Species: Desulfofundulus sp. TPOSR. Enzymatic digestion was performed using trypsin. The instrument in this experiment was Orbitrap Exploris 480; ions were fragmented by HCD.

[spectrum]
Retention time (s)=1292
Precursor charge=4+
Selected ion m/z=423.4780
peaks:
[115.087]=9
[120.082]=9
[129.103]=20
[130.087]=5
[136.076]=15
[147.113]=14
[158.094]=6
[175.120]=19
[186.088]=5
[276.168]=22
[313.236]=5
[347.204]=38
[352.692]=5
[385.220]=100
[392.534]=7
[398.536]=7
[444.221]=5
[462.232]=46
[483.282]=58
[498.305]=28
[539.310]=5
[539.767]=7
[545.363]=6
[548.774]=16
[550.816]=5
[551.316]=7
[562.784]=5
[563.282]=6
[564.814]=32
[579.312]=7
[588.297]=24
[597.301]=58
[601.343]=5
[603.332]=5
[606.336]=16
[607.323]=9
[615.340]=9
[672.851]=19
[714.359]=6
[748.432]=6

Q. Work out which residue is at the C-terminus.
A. Residue: arginine (R).

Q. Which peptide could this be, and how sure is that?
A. RLDLPVRDYTDATR, near certain

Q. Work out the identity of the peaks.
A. b(3)+ (385.220), b(8)++ (483.282), y(10)++ (597.301), y(4)+ (462.232), y(3)+ (347.204), b(9)++ (564.814), b(4)+ (498.305), y(10)-H2O++ (588.297), y(2)+ (276.168), y(1)+ (175.120), b(11)++ (672.851), b(10)-H2O++ (606.336), y(9)++ (548.774), imm(Y) (136.076), b(10)++ (615.340), y(10)+++ (398.536), y(9)-H2O++ (539.767), y(1)-NH3+ (158.094), y(5)+ (563.282), y(4)-H2O+ (444.221)

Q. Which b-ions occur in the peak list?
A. b3, b4, b8, b9, b10 and b11.